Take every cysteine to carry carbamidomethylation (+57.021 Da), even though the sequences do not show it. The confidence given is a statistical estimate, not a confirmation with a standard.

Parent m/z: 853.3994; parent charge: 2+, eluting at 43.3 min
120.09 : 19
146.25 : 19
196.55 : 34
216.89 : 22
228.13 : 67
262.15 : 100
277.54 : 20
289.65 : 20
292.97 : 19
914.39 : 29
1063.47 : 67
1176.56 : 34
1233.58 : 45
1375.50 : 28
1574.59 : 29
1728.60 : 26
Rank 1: INMNGINNSNGTVDSR [probable, 90%]
PTMs: none
Mass error: -0.4 ppm
Matched intensity: 54%
Backbone bonds with an ion: 5 of 15
From protein: Ubiquitin-conjugating enzyme E2 variant 2 (UBE2V2, A0A671UKY6)
Species: Sparus aurata
Marked peaks:
228.13  b(2)
262.15  y(2)
1063.47  y(10)
1176.56  y(11)
1233.58  y(12)

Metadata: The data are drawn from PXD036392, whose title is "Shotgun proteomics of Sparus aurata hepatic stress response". The sample material stems from Sparus aurata. The sample: material: liver; trial: net handling; time: 45 days. The proteins underwent trypsin digestion. These spectra were measured on Q Exactive.